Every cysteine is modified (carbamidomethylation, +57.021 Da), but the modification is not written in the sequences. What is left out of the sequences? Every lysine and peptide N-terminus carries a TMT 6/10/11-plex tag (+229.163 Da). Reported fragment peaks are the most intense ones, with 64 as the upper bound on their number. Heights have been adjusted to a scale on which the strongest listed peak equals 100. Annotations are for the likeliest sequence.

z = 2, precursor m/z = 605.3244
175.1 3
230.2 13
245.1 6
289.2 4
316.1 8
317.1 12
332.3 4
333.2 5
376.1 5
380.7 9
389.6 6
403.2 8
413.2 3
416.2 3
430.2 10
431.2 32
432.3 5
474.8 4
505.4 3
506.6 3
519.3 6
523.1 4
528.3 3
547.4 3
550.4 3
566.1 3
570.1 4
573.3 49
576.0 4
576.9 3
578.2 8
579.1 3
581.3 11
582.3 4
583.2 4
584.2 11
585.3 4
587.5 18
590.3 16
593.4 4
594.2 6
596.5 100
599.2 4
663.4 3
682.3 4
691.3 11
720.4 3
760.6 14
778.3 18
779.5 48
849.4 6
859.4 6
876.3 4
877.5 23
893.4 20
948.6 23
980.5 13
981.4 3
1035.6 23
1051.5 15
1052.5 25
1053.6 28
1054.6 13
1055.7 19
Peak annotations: 175.1 y1 +R | 333.2 y3 +AS | 519.3 y5 +SV | 682.3 y6 +Y | 779.5 y7 +P | 893.4 y8 +N | 317.1 b1 +S | 431.2 b2 +N | 528.3 b3 +P | 691.3 b4 +Y | 778.3 b5 +S | 877.5 b6 +V | 948.6 b7 +A | 1035.6 b8 +S | 245.1 y2-17 | 316.1 y3-17 | 413.2 b2-18 | 859.4 b6-18 | 289.2 a1 | 403.2 a2 | 663.4 a4 | 596.5 precursor-18^2+
Peptide matches:
- SNPYSVASR - high, 99%
Molecular formula: C49[13C]4H85N14[15N]O17; Source protein: Transmembrane channel-like protein 5 (TMC5, Q6UXY8); Residues: 52-60; Residues whose order the peaks leave open: none

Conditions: Organism: Homo sapiens. Sample details: material: bronchoalveolar lavage fluid supernatant; mixed groups: active TB pretreatment and end of treatment in one TMT set; extract: albumin and IgG depleted, C18 StageTip fractionated peptides; fraction: fraction 3. Proteolysis: trypsin. Instrument = Orbitrap Fusion Lumos; fragmentation = CID. The fragment scans are low resolution (about ±0.5 m/z).